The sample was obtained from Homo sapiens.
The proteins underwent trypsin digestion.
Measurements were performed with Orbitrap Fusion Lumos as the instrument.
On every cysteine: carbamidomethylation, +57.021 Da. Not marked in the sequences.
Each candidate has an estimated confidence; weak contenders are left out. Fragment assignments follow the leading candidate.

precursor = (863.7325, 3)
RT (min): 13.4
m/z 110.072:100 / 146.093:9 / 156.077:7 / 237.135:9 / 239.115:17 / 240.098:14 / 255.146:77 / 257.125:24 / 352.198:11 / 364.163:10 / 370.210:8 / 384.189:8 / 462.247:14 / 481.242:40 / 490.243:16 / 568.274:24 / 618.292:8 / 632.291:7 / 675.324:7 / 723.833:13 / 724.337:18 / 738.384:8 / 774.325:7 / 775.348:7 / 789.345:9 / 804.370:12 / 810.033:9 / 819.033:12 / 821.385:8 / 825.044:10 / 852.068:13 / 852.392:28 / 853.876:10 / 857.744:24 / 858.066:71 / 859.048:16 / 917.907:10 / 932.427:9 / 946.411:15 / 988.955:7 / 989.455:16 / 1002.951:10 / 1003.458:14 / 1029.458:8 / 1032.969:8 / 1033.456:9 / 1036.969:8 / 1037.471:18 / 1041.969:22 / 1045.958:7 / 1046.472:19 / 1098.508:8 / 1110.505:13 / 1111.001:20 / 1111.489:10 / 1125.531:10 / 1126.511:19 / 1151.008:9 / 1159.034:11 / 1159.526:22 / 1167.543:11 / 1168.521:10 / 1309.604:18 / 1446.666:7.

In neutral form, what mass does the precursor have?
2588.176 Da, found by subtracting 1.00728 from the m/z and multiplying the difference by 3.

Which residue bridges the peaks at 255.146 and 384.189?
The step is 129.043; glutamate (E) has residue mass 129.043 and matches it.

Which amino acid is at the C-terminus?
V, valine.

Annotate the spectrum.
110.072 immonium H | 255.146 y2 | 858.066 p-NH3+++ | 481.242 y4 | 568.274 y5 | 257.125 b2 | 1041.969 y19++ | 1159.526 b21-NH3++ | 1111.001 y20++ isotope | 1046.472 b19-NH3++ | 1126.511 b10-NH3 | 724.337 b13-H2O++ | 1309.604 y12 | 239.115 b2-H2O | 989.455 b9-NH3 | 490.243 b4-NH3 | 946.411 b17-NH3++ | 1003.458 b18-NH3++ isotope | 240.098 b2-NH3 | 723.833 y13++ | 1110.505 y20++ | 804.370 b7-NH3 | 1159.034 b21-H2O++ | 352.198 b3-H2O | 364.163 int PEH | 853.876 b15-NH3++ | 1002.951 b18-NH3++ | 917.907 b16-NH3++ | 1125.531 b10-H2O | 789.345 b14-NH3++ | 237.135 y2-H2O | 932.427 b8-NH3 | 1033.456 y19-NH3++ | 738.384 y7 | 1032.969 y19-H2O++ | 370.210 b3 | 384.189 y3 | 821.385 b7 | 675.324 b6-NH3 | 1446.666 y13 | 632.291 b11-NH3++

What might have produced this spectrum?
QQLHGQEQGHHGQEEQGLSPEHV
Certainty: firm, 99%
Other contenders: none

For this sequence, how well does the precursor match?
The calculated value is m/z 863.7324, and the resulting error is +0.2 ppm.